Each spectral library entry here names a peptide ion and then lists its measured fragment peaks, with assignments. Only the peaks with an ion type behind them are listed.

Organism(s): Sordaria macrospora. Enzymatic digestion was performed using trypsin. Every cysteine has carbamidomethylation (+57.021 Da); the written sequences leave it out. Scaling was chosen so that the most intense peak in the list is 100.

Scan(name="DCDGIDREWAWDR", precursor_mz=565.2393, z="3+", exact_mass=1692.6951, mz_array=[133.0429, 158.0923, 175.1187, 248.0695, 273.1182, 276.0644, 290.1455, 391.0909, 448.1121, 459.1985, 476.2245, 509.7458, 547.2606, 623.7986, 652.3114, 709.8243, 733.3389, 789.8402, 844.3778, 862.3773, 933.3765, 961.3605, 1116.4843, 1133.5107, 1400.6316], intensity_array=[3, 4, 46, 13, 6, 20, 5, 4, 3, 2, 22, 23, 29, 8, 97, 100, 17, 2, 9, 13, 2, 4, 9, 32, 21], ion=["Imm-C(cam)", "y1-NH3", "y1", "a2", "y2-NH3", "b2", "y2", "b3", "b4", "y3-NH3", "y3", "y7++", "y4", "y9++", "y10++", "y11++", "y5", "y12++", "y6-H2O", "y6", "a8", "b8", "y8-NH3", "y8", "y11-H2O"])
Match confidence: 99%

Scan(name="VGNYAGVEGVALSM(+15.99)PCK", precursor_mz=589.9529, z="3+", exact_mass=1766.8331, mz_array=[129.1022, 130.0862, 136.0760, 147.1128, 157.0976, 157.1335, 173.1292, 185.1279, 201.1235, 228.1344, 243.1450, 258.0902, 271.1411, 286.1397, 307.1435, 386.1868, 404.1964, 487.2347, 505.2431, 545.2350, 551.2325, 562.2618, 574.2670, 638.2646, 644.3066, 687.3524, 751.3491, 758.3857, 822.3833, 830.3752, 847.3953, 914.4780, 1000.4727], intensity_array=[31, 6, 10, 10, 12, 12, 4, 3, 4, 7, 3, 17, 7, 6, 15, 4, 100, 4, 4, 21, 15, 10, 24, 68, 17, 28, 38, 45, 49, 20, 22, 7, 3], ion=["a2", "y1-NH3", "Imm-Y", "y1", "b2", "internal-AL-CO", "internal-LS-CO", "internal-AL", "internal-LS", "internal-AGV", "a3", "internal-PC", "b3", "internal-GVE", "y2", "y3-H2O", "y3", "b5-H2O", "b5", "b6-NH3", "y4", "b6", "y5-CH4SO", "y5", "b7-NH3", "y6-CH4SO", "y6", "y7-CH4SO", "y7", "b9-NH3", "b9", "y9-CH4SO", "b11-NH3"])
Match confidence: 99%